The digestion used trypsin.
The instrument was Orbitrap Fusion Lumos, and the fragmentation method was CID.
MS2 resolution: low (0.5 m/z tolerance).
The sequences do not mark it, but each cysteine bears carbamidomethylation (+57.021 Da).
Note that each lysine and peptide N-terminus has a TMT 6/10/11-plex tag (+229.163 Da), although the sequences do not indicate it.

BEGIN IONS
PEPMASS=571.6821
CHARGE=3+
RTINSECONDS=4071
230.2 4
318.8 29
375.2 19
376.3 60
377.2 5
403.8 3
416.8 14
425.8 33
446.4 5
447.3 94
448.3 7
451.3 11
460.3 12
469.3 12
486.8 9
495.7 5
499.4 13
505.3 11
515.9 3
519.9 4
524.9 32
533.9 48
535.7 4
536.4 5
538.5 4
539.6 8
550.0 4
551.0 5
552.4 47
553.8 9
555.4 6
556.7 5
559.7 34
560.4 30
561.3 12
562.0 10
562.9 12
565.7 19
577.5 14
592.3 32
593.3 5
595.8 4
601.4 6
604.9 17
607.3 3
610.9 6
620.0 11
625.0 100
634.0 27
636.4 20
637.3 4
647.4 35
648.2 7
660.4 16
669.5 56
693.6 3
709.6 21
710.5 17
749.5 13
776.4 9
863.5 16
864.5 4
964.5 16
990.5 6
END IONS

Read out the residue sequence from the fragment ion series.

Precursor m/z 571.6821, charge 3+, neutral mass 1712.024 Da.

y ladder as read from the C-terminus, with water plus a proton (19.018) as the base:
y1 376.3: +357.3 = K(+229.16)
y2 447.3: +71.0 = A
y3 560.4: +113.1 = L/I
y4 647.4: +87.0 = S
y5 776.4: +129.0 = E
y6 863.5: +87.1 = S
y7 964.5: +101.0 = T
From: last y ion; to: whole peptide (MH+); difference: 748.5 = an open gap

Here is the b series, read from the N-terminus and starting from a proton (1.007):
b ion 499.4: +498.4 = maybe L/I + R, after taking off the terminal +229.16; order not shown
b ion 636.4: +137.0 = H
b ion 749.5: +113.1 = L/I

From these steps alone: <498.4>HLTSESLAK. Any L could be I.

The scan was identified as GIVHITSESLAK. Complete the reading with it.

498.4 = (+229.16)-GIV (calculated 498.337)
Whole peptide: calculated 1712.024 Da, measured 1712.024.

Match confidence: 0.99
Identified fragments: 625.0 b10-18(2+); 447.3 y2; 376.3 y1; 669.5 b11(2+); 533.9 b8(2+); 647.4 y4; 425.8 b6(2+); 524.9 b8-18(2+); 560.4 y3; 318.8 b4(2+); 634.0 b10(2+); 636.4 b4; 565.7 p-18(3+); 375.2 b5(2+); 660.4 b11-18(2+); 964.5 y7; 863.5 y6; 577.5 b9(2+); 416.8 b6-18(2+); 499.4 b3; 749.5 b5; 561.3 y3 isotope; 460.3 b7-18(2+); 469.3 b7(2+); 776.4 y5; 539.6 y8(2+); 448.3 y2 isotope; 377.2 y1 isotope; 864.5 y6 isotope; 637.3 b4 isotope